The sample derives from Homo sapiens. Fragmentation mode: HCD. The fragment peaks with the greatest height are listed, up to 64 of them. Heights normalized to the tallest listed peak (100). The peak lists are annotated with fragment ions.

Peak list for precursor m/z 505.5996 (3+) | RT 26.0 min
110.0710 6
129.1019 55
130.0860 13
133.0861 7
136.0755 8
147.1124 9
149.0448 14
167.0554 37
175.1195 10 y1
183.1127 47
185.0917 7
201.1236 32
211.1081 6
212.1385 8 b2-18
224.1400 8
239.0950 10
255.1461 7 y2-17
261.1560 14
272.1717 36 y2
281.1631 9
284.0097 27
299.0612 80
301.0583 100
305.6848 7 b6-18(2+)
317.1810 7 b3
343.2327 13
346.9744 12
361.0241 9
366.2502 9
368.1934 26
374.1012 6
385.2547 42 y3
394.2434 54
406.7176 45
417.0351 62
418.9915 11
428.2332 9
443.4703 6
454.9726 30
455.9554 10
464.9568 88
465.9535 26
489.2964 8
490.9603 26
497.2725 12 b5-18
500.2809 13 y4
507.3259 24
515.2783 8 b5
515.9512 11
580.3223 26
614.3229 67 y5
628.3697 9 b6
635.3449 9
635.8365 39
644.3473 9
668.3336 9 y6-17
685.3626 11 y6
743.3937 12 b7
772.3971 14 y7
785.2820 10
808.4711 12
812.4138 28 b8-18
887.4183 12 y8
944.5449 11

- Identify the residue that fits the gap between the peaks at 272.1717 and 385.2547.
  The difference is 113.0830, which corresponds to leucine or isoleucine (L/I), residue mass 113.0841.

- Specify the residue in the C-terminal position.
  It is arginine (R).

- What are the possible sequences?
  KTSPTLDSANDLPR - very strong, 99%